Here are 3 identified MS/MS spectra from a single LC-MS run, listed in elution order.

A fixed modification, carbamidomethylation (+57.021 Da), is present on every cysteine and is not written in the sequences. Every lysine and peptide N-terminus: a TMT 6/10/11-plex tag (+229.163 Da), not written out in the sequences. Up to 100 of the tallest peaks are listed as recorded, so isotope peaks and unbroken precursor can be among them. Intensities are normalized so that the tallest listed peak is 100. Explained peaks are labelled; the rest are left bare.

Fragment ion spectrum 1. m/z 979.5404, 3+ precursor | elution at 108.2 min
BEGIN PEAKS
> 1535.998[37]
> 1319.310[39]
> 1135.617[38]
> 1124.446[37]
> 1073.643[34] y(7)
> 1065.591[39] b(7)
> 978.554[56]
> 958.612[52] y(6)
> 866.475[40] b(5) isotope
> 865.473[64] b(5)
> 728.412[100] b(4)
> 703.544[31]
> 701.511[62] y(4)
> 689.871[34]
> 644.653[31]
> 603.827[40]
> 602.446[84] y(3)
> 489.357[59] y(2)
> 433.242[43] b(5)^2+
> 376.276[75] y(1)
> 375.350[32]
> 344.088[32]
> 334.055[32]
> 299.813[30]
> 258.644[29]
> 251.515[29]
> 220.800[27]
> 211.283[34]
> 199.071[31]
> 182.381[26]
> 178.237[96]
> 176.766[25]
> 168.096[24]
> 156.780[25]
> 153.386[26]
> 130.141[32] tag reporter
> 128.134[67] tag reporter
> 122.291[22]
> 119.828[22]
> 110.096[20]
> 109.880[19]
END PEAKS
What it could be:
1. LQEQHLSSPQASQSLDQEVLLK - very likely, 90%
Theoretical neutral mass: 2935.6020 Da | Taxon: Felis catus | Measured neutral mass: 2935.599 Da

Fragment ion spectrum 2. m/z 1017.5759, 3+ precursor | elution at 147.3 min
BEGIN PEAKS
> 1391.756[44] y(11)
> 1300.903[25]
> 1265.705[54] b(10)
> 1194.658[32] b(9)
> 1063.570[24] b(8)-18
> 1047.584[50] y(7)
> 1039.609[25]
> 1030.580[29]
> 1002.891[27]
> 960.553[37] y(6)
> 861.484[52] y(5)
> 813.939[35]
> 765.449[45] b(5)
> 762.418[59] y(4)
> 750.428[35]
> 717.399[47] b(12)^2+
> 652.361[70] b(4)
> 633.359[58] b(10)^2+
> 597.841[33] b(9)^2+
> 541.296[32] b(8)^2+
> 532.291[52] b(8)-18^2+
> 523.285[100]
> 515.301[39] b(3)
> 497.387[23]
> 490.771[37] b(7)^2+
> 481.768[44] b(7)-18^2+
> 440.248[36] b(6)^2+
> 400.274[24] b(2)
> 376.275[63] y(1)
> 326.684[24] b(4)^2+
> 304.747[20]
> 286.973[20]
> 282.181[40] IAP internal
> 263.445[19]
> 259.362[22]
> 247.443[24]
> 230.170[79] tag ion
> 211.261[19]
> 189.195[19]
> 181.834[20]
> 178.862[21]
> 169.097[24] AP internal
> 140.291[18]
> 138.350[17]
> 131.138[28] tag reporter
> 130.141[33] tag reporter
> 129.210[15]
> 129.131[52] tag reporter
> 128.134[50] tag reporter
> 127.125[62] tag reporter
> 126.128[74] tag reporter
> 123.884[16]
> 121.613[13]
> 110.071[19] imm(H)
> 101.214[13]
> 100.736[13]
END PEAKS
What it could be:
1. AVDHINTTIAPALISSGLSVVEQEK - near certain, 99%
Theoretical neutral mass: 3049.7065 Da | Taxon: Felis catus | Measured neutral mass: 3049.706 Da

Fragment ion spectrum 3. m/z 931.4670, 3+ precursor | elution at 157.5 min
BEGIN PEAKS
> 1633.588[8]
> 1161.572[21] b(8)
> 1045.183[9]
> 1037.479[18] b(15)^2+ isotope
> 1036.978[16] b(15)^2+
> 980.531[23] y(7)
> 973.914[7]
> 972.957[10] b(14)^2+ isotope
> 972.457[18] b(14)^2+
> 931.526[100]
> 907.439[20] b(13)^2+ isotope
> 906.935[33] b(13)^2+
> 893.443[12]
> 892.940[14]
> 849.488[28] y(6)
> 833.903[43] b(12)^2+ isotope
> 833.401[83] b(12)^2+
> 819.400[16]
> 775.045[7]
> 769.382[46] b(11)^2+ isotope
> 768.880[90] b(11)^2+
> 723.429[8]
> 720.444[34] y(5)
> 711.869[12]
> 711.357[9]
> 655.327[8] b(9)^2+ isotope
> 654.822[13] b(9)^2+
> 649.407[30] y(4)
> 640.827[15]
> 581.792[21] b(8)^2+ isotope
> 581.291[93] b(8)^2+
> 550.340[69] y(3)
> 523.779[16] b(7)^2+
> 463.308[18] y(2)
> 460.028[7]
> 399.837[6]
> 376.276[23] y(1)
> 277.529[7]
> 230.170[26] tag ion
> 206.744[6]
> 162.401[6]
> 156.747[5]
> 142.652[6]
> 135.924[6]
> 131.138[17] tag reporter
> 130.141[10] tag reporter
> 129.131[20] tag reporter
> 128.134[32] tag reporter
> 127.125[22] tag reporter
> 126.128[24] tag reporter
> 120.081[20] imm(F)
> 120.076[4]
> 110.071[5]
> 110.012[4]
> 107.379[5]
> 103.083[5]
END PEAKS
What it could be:
1. VRGPEYDDFLDEFMEAVSSK - near certain, 99%
Theoretical neutral mass: 2791.3780 Da | Taxon: Felis catus | Measured neutral mass: 2791.379 Da

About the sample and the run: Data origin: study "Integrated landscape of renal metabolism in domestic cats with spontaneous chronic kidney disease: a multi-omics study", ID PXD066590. The sample derives from Felis catus. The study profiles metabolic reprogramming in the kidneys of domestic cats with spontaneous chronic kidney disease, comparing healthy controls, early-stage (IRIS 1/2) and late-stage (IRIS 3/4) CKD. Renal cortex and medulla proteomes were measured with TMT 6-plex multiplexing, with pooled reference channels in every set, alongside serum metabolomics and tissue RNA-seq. Experimental condition: material: kidney medulla. enzyme=trypsin. Note that the instrument was Orbitrap Fusion Lumos.